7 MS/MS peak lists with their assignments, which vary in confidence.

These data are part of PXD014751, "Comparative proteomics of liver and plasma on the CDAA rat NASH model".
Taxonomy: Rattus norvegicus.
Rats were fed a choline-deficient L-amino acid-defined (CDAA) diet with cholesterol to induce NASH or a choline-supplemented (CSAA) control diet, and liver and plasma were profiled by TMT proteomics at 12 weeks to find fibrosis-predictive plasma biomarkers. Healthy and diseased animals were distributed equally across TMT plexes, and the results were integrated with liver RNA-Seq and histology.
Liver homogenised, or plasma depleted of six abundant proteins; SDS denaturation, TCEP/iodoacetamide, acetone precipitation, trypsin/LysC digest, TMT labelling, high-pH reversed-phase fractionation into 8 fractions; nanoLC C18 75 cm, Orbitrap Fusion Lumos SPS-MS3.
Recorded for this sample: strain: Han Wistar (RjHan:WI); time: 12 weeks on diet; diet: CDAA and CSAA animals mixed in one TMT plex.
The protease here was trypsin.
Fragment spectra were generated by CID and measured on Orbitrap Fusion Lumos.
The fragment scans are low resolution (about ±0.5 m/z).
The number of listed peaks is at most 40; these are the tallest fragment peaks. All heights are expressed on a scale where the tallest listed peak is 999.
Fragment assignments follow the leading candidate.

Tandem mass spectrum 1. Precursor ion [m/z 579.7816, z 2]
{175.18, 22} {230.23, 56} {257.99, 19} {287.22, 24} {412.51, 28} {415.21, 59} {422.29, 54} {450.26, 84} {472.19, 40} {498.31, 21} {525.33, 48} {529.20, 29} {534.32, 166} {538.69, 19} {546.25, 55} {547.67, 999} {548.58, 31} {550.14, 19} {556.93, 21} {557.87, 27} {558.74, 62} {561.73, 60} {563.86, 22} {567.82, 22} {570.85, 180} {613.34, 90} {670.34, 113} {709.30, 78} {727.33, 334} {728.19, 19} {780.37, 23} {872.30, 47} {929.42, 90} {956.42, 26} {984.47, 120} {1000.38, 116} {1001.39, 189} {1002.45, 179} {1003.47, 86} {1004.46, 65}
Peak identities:
- 175.18: y1 +R
- 546.25: y5
- 872.30: y7 +YY
- 287.22: b1 +(+229.16)-G
- 450.26: b2 +Y
- 613.34: b3 +Y
- 670.34: b4 +G
- 727.33: b5 +G
- 984.47: b7 +PC(+57.02)
- 415.21: y3-NH3
- 472.19: y4-NH3
- 529.20: y5-NH3
- 422.29: a2
- 956.42: a7
- 570.85: p-H2O(2+)
- 728.19: b5 iso1
Call: (+229.16)-GYYGGPC(+57.02)R
Chance of being right: 0.99
Error: -0.4 ppm
Protein match: 4-hydroxy-2-oxoglutarate aldolase, mitochondrial (Hoga1, A6JHA2)
Position in protein: 290-297
Species: Rattus norvegicus
Order taken from the database: P6-C7

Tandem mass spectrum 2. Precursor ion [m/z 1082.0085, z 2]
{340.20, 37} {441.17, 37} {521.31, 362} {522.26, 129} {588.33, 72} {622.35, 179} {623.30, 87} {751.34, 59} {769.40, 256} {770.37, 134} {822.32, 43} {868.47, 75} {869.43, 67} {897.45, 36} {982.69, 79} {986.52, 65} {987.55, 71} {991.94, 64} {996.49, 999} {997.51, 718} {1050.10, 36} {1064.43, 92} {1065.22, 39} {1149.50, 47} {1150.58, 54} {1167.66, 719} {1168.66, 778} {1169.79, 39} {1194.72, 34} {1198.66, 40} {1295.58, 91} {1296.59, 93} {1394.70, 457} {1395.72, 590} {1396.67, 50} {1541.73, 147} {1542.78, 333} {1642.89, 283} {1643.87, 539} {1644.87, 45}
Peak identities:
- 521.31: y4
- 622.35: y5 +T
- 769.40: y6 +F
- 868.47: y7 +V
- 1167.66: y10 +PTT
- 897.45: b5
- 996.49: b6 +V
- 1194.72: b8 +PT
- 1295.58: b9 +T
- 1394.70: b10 +V
- 1541.73: b11 +F
- 1642.89: b12 +T
- 751.34: y6-H2O
- 1149.50: y10-H2O
- 1150.58: y10-NH3
- 522.26: y4 iso1
- 623.30: y5 iso1
- 770.37: y6 iso1
- 997.51: b6 iso1
- 1296.59: b9 iso1
Call: (+229.16)-C(+57.02)DYDNVPTTVFTPLEY
Chance of being right: 0.90
Error: -2.6 ppm
Protein match: Thioredoxin reductase 1, cytoplasmic (Txnrd1, O89049)
Position in protein: 365-380
Species: Rattus norvegicus
Order taken from the database: C1-N5, P7-T8, P13-Y16

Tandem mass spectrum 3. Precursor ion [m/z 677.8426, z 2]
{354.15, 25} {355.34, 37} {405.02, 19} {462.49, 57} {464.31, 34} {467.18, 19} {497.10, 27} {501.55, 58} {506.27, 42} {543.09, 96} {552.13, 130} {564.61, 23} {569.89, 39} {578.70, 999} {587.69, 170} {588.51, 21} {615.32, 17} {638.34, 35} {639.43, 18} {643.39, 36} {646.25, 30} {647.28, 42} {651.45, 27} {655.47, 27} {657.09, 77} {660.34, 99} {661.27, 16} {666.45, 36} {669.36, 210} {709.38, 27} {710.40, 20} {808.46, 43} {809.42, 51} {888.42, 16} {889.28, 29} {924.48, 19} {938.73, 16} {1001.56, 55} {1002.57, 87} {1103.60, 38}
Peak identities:
- 354.15: y3 +TAY
- 467.18: y4 +L
- 709.38: y7 +GNA
- 646.25: b4
- 888.42: b7 +GNA
- 1001.56: b8 +L
Call: (+229.16)-NSQSGNALTAY
Chance of being right: 0.70
Close rivals: none of these [0.30]

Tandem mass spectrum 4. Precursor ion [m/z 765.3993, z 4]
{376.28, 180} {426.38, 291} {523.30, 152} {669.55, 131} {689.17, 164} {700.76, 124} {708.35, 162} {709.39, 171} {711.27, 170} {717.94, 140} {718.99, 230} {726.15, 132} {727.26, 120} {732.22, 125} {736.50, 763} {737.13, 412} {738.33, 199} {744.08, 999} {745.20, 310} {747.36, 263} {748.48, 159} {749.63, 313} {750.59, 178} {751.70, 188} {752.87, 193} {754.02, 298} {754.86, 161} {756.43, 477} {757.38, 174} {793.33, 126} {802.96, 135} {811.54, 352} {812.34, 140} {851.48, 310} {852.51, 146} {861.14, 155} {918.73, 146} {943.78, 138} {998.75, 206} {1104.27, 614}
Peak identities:
- 709.39: y6
- 811.54: y12(2+)
- 861.14: y13(2+) +V
- 918.73: y14(2+) +D
- 998.75: y15(2+) +C(+57.02)
- 1104.27: y17(2+) +PN
- 736.50: y17(3+)
- 851.48: b6
- 426.38: b6(2+)
- 669.55: b10(2+)
- 718.99: b11(2+) +V
- 852.51: b6 iso1
Call: (+229.16)-HIGSINPNC(+57.02)DVVEVIK(+229.16)DGYENAR via the M+1 peak
Chance of being right: 0.85
Close rivals: none of these [0.15]
Protein match: [Pyruvate dehydrogenase (acetyl-transferring)] kinase isozyme 1, mitochondrial (Pdk1, Q63065)
Position in protein: 213-235
Species: Rattus norvegicus
Order taken from the database: H1-N6, P7-N8, V12-D17, G18-R23

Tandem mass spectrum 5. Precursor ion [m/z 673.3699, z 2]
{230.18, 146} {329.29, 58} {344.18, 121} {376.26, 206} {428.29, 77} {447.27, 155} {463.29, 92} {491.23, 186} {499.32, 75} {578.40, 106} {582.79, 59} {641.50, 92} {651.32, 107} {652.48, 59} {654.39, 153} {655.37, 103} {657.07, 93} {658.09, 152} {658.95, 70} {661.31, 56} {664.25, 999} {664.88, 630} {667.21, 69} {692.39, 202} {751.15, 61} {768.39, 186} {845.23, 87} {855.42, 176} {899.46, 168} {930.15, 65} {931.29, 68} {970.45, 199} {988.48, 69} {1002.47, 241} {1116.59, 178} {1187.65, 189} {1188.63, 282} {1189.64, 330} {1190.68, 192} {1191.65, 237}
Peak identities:
- 376.26: y1 +K(+229.16)
- 447.27: y2 +A
- 578.40: y3 +M
- 692.39: y4 +N
- 855.42: y5 +Y
- 428.29: y5(2+)
- 1002.47: y6 +F
- 344.18: b1 +(+229.16)-N
- 491.23: b2 +F
- 654.39: b3 +Y
- 768.39: b4 +N
- 899.46: b5 +M
- 970.45: b6 +A
- 463.29: a2
- 664.25: p-H2O(2+)
Call: (+229.16)-NFYNMAK(+229.16)
Chance of being right: 0.99
Error: -1.0 ppm
Protein match: Sulfotransferase 1A1 (Sult1a1, P17988)
Position in protein: 137-143
Species: Rattus norvegicus
Order taken from the database: none

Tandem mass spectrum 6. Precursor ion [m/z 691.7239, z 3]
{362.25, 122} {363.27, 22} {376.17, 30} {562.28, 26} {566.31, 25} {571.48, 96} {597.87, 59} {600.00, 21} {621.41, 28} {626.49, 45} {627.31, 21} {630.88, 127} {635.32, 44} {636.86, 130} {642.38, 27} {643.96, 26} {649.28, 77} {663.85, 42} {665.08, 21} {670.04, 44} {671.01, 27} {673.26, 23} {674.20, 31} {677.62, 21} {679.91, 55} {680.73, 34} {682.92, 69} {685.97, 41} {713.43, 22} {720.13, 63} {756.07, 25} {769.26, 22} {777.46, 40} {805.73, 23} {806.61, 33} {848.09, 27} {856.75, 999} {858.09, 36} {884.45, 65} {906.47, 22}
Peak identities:
- 362.25: y3 +PVF
- 635.32: y6 +DGT
- 626.49: b4
- 720.13: b10(2+)
- 856.75: b13(2+) +DGT
- 363.27: y3 iso1
- 627.31: b4 iso1
Call: (+229.16)-ADPLALAAEK(+229.16)DGTPVF
Chance of being right: 0.30
Close rivals: none of these [0.70]

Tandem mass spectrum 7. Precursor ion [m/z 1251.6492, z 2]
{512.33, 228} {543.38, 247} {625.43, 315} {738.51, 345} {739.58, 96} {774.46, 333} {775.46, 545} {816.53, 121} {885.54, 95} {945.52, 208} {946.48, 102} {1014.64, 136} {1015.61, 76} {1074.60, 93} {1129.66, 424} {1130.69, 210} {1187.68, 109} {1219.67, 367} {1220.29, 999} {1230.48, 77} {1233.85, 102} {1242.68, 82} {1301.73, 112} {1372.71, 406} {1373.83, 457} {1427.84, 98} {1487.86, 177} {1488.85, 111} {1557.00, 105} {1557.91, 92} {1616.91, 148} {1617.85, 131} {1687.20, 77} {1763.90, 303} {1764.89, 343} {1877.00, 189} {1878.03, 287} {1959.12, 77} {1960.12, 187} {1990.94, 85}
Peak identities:
- 543.38: y5
- 816.53: y7 +C(+57.02)I
- 945.52: y8 +E
- 1074.60: y9 +E
- 1187.68: y10 +L
- 1301.73: y11 +N
- 1372.71: y12 +A
- 1487.86: y13 +D
- 1616.91: y14 +E
- 1763.90: y15 +F
- 1877.00: y16 +I
- 512.33: b3 +(+229.16)-NPA
- 625.43: b4 +I
- 738.51: b5 +I
- 885.54: b6 +F
- 1014.64: b7 +E
- 1129.66: b8 +D
- 1427.84: b11 +ANL
- 1557.00: b12 +E
- 1959.12: b15 +EC(+57.02)I
- 739.58: b5 iso1
- 946.48: y8 iso1
- 1015.61: b7 iso1
- 1130.69: b8 iso1
- 1488.85: y13 iso1
- 1557.91: b12 iso1
- 1617.85: y14 iso1
- 1764.89: y15 iso1
Call: (+229.16)-NPAIIFEDANLEEC(+57.02)IPATVR via the M+1 peak
Chance of being right: 0.99
Order taken from the database: N1-A3, C14-I15, P16-R20